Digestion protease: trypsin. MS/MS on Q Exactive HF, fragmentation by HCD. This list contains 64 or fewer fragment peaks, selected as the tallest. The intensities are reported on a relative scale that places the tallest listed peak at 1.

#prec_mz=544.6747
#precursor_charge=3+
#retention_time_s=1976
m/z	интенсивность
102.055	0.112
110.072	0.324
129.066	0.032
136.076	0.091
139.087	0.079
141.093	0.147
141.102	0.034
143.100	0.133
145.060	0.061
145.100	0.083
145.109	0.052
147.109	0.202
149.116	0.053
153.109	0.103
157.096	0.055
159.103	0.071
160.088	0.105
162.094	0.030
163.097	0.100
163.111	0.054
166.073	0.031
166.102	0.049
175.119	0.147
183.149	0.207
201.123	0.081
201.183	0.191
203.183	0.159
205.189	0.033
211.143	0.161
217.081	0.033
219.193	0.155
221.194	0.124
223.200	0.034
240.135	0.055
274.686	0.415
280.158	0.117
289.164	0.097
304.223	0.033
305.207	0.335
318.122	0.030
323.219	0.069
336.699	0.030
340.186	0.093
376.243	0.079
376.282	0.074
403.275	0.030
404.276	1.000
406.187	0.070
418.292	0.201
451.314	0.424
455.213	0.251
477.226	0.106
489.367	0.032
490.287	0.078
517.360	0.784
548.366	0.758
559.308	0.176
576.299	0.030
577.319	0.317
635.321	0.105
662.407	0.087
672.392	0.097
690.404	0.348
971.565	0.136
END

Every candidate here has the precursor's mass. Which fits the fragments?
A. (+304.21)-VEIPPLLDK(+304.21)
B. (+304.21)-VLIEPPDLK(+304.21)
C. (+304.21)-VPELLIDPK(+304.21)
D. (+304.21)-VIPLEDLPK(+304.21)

(+304.21)-VIPLEDLPK(+304.21), option D. How many b and y ions match? 2 for A, 3 for B, 4 for C and 6 for D.

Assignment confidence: confident
Ion assignments: b1 404.276; b2 517.360; y2 548.366; y1 451.314; y2^2+ 274.686; whole tag 305.207; internal PLED 455.213; b6 971.565; imm(E) 102.055; internal PLE 340.186; a1 376.282; a2 489.367